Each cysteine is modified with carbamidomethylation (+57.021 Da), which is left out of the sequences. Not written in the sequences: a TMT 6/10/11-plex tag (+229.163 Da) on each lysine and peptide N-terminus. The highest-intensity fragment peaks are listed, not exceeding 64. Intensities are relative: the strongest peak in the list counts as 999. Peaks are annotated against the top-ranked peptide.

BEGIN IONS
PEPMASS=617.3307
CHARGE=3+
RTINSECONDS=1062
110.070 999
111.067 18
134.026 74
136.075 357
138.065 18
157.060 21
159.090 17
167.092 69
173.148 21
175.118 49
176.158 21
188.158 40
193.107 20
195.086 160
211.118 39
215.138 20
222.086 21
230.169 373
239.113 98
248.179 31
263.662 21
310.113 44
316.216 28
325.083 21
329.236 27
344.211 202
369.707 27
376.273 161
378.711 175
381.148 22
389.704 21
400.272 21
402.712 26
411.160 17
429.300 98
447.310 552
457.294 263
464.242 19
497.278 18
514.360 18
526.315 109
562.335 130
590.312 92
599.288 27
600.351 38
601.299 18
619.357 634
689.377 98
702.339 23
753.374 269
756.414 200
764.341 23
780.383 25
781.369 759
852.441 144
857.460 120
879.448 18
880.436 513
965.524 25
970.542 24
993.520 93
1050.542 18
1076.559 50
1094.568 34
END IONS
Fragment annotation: no assignments
Putative IDs: none found
Observed mass: 1848.970 Da

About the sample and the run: Proteins were subjected to digestion with trypsin. Acquired with HCD fragmentation.